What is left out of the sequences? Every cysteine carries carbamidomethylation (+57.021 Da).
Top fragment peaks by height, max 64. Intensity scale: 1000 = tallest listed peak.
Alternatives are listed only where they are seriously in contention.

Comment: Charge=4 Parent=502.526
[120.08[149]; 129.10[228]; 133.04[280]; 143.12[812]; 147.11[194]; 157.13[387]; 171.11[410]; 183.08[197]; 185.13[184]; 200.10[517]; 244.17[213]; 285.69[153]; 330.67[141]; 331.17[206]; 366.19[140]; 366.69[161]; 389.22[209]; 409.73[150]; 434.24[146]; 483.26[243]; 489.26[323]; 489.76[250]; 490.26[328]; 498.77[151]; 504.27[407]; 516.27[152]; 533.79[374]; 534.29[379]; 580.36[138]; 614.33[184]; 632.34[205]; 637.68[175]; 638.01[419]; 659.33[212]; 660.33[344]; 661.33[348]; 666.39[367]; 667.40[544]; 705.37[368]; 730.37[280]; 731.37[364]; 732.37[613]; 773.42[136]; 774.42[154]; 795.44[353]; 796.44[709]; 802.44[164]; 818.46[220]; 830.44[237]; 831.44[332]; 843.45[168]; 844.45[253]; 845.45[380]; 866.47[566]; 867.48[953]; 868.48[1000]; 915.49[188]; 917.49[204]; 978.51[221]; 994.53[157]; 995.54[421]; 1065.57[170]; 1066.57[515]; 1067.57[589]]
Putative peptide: VATRGLCAIAQAESLRYK
P(correct): 99%
Modifications: only the fixed ones
Formula: C86H147N27O26S
Theoretical neutral mass: 2006.0731 Da
Share of listed intensity explained: 32%
Precursor neutral mass: 2006.075 Da
Residues whose order the peaks leave open: V1-A2, R4-L6, C7-I9, S14-Y17
Fragment matches:
m/z 868.48: y15++
m/z 143.12: a2
m/z 866.47: y7
m/z 995.54: b10-H2O
m/z 171.11: b2
m/z 705.37: y12++
m/z 666.39: y5
m/z 795.44: y6
m/z 489.26: y8-NH3++
m/z 133.04: C(cam) immonium
m/z 129.10: y1-H2O
m/z 244.17: a3
m/z 389.22: y6-H2O++
m/z 147.11: y1
m/z 1065.57: y9
m/z 994.53: y8
m/z 498.77: b10-NH3++
m/z 580.36: b6-H2O

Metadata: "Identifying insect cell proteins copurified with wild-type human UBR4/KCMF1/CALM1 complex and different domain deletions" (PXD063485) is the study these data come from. The biological material was derived from Trichoplusia ni. Complexes overexpressed in High Five cells, purified by HisTrap and size-exclusion chromatography; in-solution urea denaturation, DTT/IAA, digestion with trypsin, LysC or AspN (semi-specific N-terminal search); Orbitrap Exploris 480. Sample conditions: strain: High Five cells; material: purified recombinant human UBR4/KCMF1/CALM1 complex with copurified insect proteins; extract: HisTrap affinity and size-exclusion purification. Protease for the digest: trypsin. Fragmentation by HCD; spectra measured on Orbitrap Exploris 480.